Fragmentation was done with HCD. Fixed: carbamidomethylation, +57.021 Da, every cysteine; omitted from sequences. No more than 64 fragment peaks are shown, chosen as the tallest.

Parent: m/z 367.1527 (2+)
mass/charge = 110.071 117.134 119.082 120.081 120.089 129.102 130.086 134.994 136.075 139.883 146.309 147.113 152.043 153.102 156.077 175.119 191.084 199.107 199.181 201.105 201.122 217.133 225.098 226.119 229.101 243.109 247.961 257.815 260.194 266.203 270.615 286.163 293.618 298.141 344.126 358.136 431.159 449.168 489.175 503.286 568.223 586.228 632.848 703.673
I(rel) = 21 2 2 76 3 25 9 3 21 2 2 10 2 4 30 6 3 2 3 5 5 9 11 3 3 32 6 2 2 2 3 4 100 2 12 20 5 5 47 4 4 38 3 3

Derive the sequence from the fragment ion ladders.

A precursor at m/z 367.1527 with charge 2+ means a neutral mass of 732.291 Da.

y series, read from the C-terminus, beginning at water plus a proton (19.018):
y1 156.077: +137.059 = H
y2 243.109: +87.032 = S
y3 358.136: +115.027 = D
y4 489.175: +131.039 = M
y5 586.228: +97.053 = P
Taking the last y ion from MH+ leaves 147.07 = F

Calculated mass 732.290 Da; matched peptide FPMDSH.

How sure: 0.99
What each peak is:
imm H 110.071
imm F 120.081
y1 156.077
PM-28 internal 201.105
a2 217.133
y2-18 225.098
PM internal 229.101
y2 243.109
y5(2+) 293.618
PMD internal 344.126
y3 358.136
PMDS internal 431.159
y4 489.175
y5-18 568.223
y5 586.228